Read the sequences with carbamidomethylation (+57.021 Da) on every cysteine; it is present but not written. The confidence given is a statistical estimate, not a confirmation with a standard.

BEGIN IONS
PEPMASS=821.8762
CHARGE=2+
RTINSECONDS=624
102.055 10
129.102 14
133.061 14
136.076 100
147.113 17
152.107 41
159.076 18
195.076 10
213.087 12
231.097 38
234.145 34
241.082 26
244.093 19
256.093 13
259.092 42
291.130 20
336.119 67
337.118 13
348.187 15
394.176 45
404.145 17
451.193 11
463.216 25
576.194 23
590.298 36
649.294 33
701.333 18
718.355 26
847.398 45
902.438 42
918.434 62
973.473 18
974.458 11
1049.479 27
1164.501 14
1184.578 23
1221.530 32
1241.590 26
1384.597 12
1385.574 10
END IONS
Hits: {"ASDQGPNAGK(cr)WDNSK": "99%"}
Mods: crotonylation on K10
Molecular formula: C69H103N21O26
Calculated mass: 1641.7383 Da
Precursor error: -0.3 ppm
Matched intensity: 26%
Organism: Escherichia coli
Ion assignments: 129.102 (y1-H2O) | 147.113 (y1) | 159.076 (b2) | 234.145 (y2) | 256.093 (b3-H2O) | 348.187 (y3) | 463.216 (y4) | 649.294 (y5) | 902.438 (y7) | 973.473 (y8) | 1184.578 (y10) | 1241.590 (y11)

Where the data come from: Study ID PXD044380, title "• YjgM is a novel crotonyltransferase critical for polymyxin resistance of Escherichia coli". Sample origin: Escherichia coli. enzyme=trypsin. Mass spectrometer Q Exactive, fragmentation HCD.